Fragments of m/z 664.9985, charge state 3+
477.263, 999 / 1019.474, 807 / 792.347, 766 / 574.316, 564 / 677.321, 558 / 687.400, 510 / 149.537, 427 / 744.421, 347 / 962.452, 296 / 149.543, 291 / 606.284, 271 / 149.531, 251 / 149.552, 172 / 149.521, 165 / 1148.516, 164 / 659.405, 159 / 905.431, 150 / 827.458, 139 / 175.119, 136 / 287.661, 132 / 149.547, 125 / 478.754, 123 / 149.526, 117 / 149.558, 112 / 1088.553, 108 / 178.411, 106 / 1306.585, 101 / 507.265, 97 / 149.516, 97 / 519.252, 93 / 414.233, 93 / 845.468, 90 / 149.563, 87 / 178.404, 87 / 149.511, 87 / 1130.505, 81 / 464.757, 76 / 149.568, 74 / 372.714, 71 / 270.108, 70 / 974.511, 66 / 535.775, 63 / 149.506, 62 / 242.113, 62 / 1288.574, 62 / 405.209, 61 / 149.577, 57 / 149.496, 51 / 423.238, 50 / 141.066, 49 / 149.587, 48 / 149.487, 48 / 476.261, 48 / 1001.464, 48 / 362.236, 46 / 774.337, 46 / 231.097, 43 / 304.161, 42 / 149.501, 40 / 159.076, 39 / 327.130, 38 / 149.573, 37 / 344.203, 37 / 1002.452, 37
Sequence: [TMTpro]-GDPLGTEGGLDASNTER [0.99]
Modifications: a TMTpro tag on the N-terminus | Intensity explained: 66% | Protein match: Receptor-type tyrosine-protein phosphatase eta (PTPRJ, Q12913) | Residues: 282-298 | Protein's organism: Homo sapiens
Assignments:
  477.263 b2
  1019.474 y10
  792.347 y7
  574.316 b3
  677.321 y6
  687.400 b4
  744.421 b5
  962.452 y9
  606.284 y5
  1148.516 y11
  659.405 a4
  905.431 y8
  827.458 b6-H2O
  175.119 y1
  1088.553 b9
  1306.585 y13
  519.252 y4
  845.468 b6
  1130.505 y11-H2O
  974.511 b7
  1288.574 y13-H2O
  405.209 y3
  141.066 int(GT-H2O)
  1001.464 y10-H2O
  362.236 b1
  774.337 y7-H2O
  231.097 int(TE)
  304.161 y2
  159.076 int(GT)
  1002.452 y10-NH3

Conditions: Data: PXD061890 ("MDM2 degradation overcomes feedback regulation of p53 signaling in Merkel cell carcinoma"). In terms of species, the sample is from Homo sapiens. The peptides come from proteins digested with trypsin. MS instrument: Orbitrap Fusion Lumos | fragmentation: HCD.